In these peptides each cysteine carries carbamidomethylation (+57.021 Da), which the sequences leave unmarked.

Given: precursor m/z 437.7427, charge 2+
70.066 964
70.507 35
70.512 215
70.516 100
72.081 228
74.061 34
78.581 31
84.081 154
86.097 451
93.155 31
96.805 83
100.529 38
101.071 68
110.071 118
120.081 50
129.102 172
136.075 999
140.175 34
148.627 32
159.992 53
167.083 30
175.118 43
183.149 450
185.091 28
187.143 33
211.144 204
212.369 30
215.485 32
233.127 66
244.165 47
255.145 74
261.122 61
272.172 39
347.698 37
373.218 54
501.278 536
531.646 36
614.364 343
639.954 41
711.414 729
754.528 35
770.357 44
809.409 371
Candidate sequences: {"YPIQTPR": 0.99}
Calculated mass: 873.4709 Da
Mass error: -0.0 ppm
Explained intensity: 71%
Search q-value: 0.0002
Neutral mass: 873.471 Da
Order not fixed by the main ion series: none
Assigned peaks:
175.118	y_1
272.172	y_2
373.218	y_3
501.278	y_4
614.364	y_5
711.414	y_6
261.122	b_2
255.145	y_2-17
347.698	y_6-17(2+)
233.127	a_2
183.149	internal PI-28
211.144	internal PI
70.066	immonium P
74.061	immonium T
86.097	immonium L/I
101.071	immonium Q
136.075	immonium Y

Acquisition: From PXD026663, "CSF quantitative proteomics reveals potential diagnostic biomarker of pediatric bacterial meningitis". Derived from Homo sapiens. The enzyme used for digestion was trypsin. Data acquired on Q Exactive. Peaks come from MaxQuant's processed lists, in which most multiply charged fragments are given as 1+.